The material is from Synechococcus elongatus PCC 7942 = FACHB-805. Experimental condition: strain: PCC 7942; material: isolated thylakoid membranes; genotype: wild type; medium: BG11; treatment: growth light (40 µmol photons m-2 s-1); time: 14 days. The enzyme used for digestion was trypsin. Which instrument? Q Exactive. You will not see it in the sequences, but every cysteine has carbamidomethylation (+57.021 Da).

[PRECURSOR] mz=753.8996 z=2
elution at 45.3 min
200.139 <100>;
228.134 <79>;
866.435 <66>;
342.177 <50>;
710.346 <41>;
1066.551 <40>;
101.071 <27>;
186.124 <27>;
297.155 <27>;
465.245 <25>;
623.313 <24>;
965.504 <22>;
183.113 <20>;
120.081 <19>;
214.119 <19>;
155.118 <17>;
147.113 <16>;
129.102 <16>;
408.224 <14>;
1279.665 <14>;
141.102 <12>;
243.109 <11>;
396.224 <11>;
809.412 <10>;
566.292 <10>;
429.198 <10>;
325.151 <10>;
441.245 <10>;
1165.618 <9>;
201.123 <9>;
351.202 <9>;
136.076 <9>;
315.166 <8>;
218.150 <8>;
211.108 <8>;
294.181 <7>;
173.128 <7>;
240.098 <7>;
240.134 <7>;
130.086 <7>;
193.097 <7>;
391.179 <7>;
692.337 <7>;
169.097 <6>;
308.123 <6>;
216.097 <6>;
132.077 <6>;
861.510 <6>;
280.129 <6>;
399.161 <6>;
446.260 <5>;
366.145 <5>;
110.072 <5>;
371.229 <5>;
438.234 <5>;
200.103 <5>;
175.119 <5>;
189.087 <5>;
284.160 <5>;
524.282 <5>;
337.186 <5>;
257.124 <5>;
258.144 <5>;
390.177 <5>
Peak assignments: 147.113 [y1+ +K] | 294.181 [y2+ +F] | 351.202 [y3+ +G] | 408.224 [y4+ +G] | 465.245 [y5+ +G] | 566.292 [y6+ +T] | 623.313 [y7+ +G] | 710.346 [y8+ +S] | 809.412 [y9+ +V] | 866.435 [y10+ +G] | 965.504 [y11+ +V] | 1066.551 [y12+ +T] | 1165.618 [y13+ +V] | 1279.665 [y14+ +N] | 228.134 [b2+ +NI] | 342.177 [b3+ +N] | 441.245 [b4+ +V] | 129.102 [y1-H2O+] | 130.086 [y1-NH3+] | 692.337 [y8-H2O+] | 211.108 [b2-NH3+] | 325.151 [b3-NH3+] | 524.282 [b5-H2O+] | 200.139 [a2+] | 173.128 [internal VT-CO] | 183.113 [internal VT-H2O] | 186.124 [internal NV-CO] | 201.123 [internal VT] | 214.119 [internal NV] | 216.097 [internal GTG] | 240.134 [internal TVG-H2O] | 258.144 [internal TVG] | 297.155 [internal NVT-H2O] | 315.166 [internal NVT] | 120.081 [Imm-F]
ID: NINVTVGVSGTGGGFK (secure, 99%)
PTMs: none
Chemical formula: C65H107N19O22
Theoretical neutral mass: 1505.7838 Da
Precursor mass error: +0.6 ppm
Explained intensity: 77%
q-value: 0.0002
From protein: Protein SphX (sphX, P39665)
Taxon: Synechococcus elongatus
Observed mass: 1505.785 Da